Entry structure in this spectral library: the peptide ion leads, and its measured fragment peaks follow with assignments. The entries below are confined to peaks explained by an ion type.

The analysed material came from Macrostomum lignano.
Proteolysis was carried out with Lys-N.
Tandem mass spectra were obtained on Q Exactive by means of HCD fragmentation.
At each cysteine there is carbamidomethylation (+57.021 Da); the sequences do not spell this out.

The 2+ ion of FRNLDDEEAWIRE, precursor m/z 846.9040
646.332, Intensität 999 b5
761.359, Intensität 988 b6
932.448, Intensität 865 y7
120.081, Intensität 765 Imm-F
159.092, Intensität 747 Imm-W
1047.475, Intensität 740 y8
287.151, Intensität 685 b2-17
674.363, Intensität 614 y5
1090.481, Intensität 402 b9
1389.633, Intensität 387 b11
773.376, Intensität 353 b12^2
803.406, Intensität 350 y6
838.395, Intensität 331 precursor-17^2
1019.443, Intensität 324 b8
1276.567, Intensität 315 b10
304.177, Intensität 311 b2
287.135, Intensität 265 y2-17
1162.503, Intensität 260 y9
401.194, Intensität 238 b3-17
304.161, Intensität 193 y2
603.326, Intensität 182 y4
837.898, Intensität 166 precursor-18^2
417.246, Intensität 157 y3
400.219, Intensität 150 y3-17
890.401, Intensität 149 b7
1275.585, Intensität 147 y10
764.857, Intensität 133 b12-17^2
418.221, Intensität 124 b3
531.304, Intensität 107 b4
200.140, Intensität 105 internal NL-28
1248.564, Intensität 100 a10
112.088, Intensität 99 Imm-R-17
991.447, Intensität 90 a8
258.124, Intensität 86 internal AW
1062.484, Intensität 84 a9
102.056, Intensität 80 Imm-E
510.227, Intensität 78 b8^2
228.134, Intensität 74 internal NL
914.435, Intensität 68 y7-18
1361.647, Intensität 61 a11
586.298, Intensität 60 y4-17
503.308, Intensität 56 a4
785.398, Intensität 51 y6-18
148.061, Intensität 50 y1
629.304, Intensität 47 b5-17
638.785, Intensität 43 b10^2
1145.477, Intensität 42 y9-17
Assignment confidence: very strong

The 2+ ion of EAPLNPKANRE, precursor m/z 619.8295
714.391, Intensität 999 y6
519.789, Intensität 959 y9^2
325.187, Intensität 531 internal PLN
828.434, Intensität 362 y7
183.149, Intensität 337 internal PL-28
211.145, Intensität 266 internal PL
414.720, Intensität 236 y7^2
173.092, Intensität 203 a2
610.824, Intensität 176 precursor-18^2
1038.570, Intensität 173 y9
489.242, Intensität 159 y4
280.129, Intensität 144 b3-18
811.407, Intensität 139 y7-17
555.308, Intensität 129 y10^2
201.087, Intensität 127 b2
357.699, Intensität 126 y6^2
511.276, Intensität 121 y9-17^2
941.518, Intensität 111 y8
298.140, Intensität 94 b3
406.207, Intensität 85 y7-17^2
183.077, Intensität 73 b2-18
297.193, Intensität 66 internal PKA
697.365, Intensität 62 y6-17
617.339, Intensität 59 y5
102.056, Intensität 55 a1
471.263, Intensität 53 y8^2
226.155, Intensität 52 internal PK
924.491, Intensität 49 y8-17
418.205, Intensität 46 y3
148.061, Intensität 30 y1
169.098, Intensität 30 internal AP
287.135, Intensität 30 y2-17
567.336, Intensität 29 internal PKANR
309.172, Intensität 29 y5^2
393.213, Intensität 29 b4-18
411.223, Intensität 27 b4
141.102, Intensität 27 internal AP-28
546.303, Intensität 26 b10^2
383.229, Intensität 25 a4
525.270, Intensität 25 b5
112.087, Intensität 24 Imm-R-17
130.050, Intensität 24 y1-18
304.161, Intensität 21 y2
228.135, Intensität 21 internal LN
1021.543, Intensität 20 y9-17
396.227, Intensität 16 internal APLN
462.751, Intensität 15 y8-17^2
212.103, Intensität 13 internal NP
101.108, Intensität 12 Imm-K
Assignment confidence: very strong

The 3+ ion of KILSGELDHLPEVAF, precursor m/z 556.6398
120.081, Intensität 999 Imm-F
166.087, Intensität 843 y1
227.103, Intensität 270 internal PE
497.272, Intensität 181 b9^2
237.124, Intensität 169 y2
326.171, Intensität 168 internal PEV
666.862, Intensität 153 b12^2
1106.622, Intensität 147 b10
110.072, Intensität 129 Imm-H
553.814, Intensität 97 b10^2
199.108, Intensität 79 internal PE-28
993.538, Intensität 67 b9
856.478, Intensität 56 b8
397.209, Intensität 47 internal PEVA
242.187, Intensität 37 b2
1078.630, Intensität 35 a10
602.342, Intensität 33 b11^2
716.397, Intensität 27 b13^2
355.271, Intensität 27 b3
366.177, Intensität 23 internal LDH
171.113, Intensität 22 internal VA
201.124, Intensität 22 internal LS
102.056, Intensität 21 Imm-E
340.187, Intensität 20 internal LPE
251.151, Intensität 19 internal HL
143.118, Intensität 18 internal VA-28
199.181, Intensität 18 internal IL-28
337.260, Intensität 17 b3-18
211.144, Intensität 17 internal LP
101.108, Intensität 17 a1
214.192, Intensität 17 a2
224.176, Intensität 16 b2-18
965.545, Intensität 16 a9
229.119, Intensität 16 internal LD
1088.621, Intensität 14 b10-18
657.857, Intensität 13 b12-18^2
183.149, Intensität 13 internal LP-28
300.155, Intensität 12 internal GEL
225.160, Intensität 12 b2-17
327.275, Intensität 12 a3
227.176, Intensität 12 internal IL
628.368, Intensität 12 b6
243.134, Intensität 12 internal EL
183.113, Intensität 11 internal LS-18
Assignment confidence: very strong

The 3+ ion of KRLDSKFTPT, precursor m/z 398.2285
120.081, Intensität 999 Imm-F
217.119, Intensität 534 y2
429.254, Intensität 261 b7-18^2
496.289, Intensität 244 b4-17
199.108, Intensität 178 y2-18
513.315, Intensität 176 b4
600.347, Intensität 173 b5
102.056, Intensität 146 y1-18
268.177, Intensität 135 b2-17
120.066, Intensität 134 y1
248.648, Intensität 132 b4-17^2
488.783, Intensität 116 b8^2
480.271, Intensität 114 b8-17^2
728.443, Intensität 98 b6
711.417, Intensität 87 b6-17
583.321, Intensität 76 b5-17
364.725, Intensität 74 b6^2
479.778, Intensität 71 b8-18^2
438.260, Intensität 70 b7^2
216.135, Intensität 63 internal SK
331.679, Intensität 62 y6-18^2
221.129, Intensität 61 internal FT-28
582.338, Intensität 54 b5-18
112.087, Intensität 54 Imm-R-17
385.220, Intensität 51 internal RLD
356.211, Intensität 45 b6-17^2
249.124, Intensität 35 internal FT
Assignment confidence: very strong

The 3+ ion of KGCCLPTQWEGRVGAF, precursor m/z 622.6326
159.092, Intensität 999 Imm-W
619.270, Intensität 906 b5
606.337, Intensität 905 y6
921.459, Intensität 810 y8
735.380, Intensität 731 y7
120.081, Intensität 582 Imm-F
101.072, Intensität 439 Imm-Q
166.087, Intensität 433 y1
181.097, Intensität 250 internal PT-18
506.186, Intensität 248 b4
945.429, Intensität 244 b8
591.275, Intensität 216 a5
230.114, Intensität 176 internal TQ
799.360, Intensität 173 b7-18
1032.493, Intensität 172 y9-17
133.043, Intensität 157 Imm-C(cam)
199.108, Intensität 133 internal PT
171.113, Intensität 130 internal PT-28
817.371, Intensität 126 b7
309.156, Intensität 125 internal PTQ-18
516.257, Intensität 121 y9-18^2
327.166, Intensität 120 internal PTQ
378.090, Intensität 109 internal GCC
717.371, Intensität 96 y7-18
1049.519, Intensität 91 y9
129.066, Intensität 77 internal GA
434.154, Intensität 73 internal CCL
602.243, Intensität 73 b5-17
452.720, Intensität 72 y8-17^2
346.155, Intensität 71 b3
491.175, Intensität 65 internal GCCL
212.103, Intensität 65 internal TQ-18
400.184, Intensität 64 b7-18^2
102.056, Intensität 63 Imm-E
274.122, Intensität 62 internal CL
442.240, Intensität 58 internal EGRV
310.139, Intensität 56 b5^2
237.124, Intensität 56 y2
246.127, Intensität 50 internal CL-28
Assignment confidence: very strong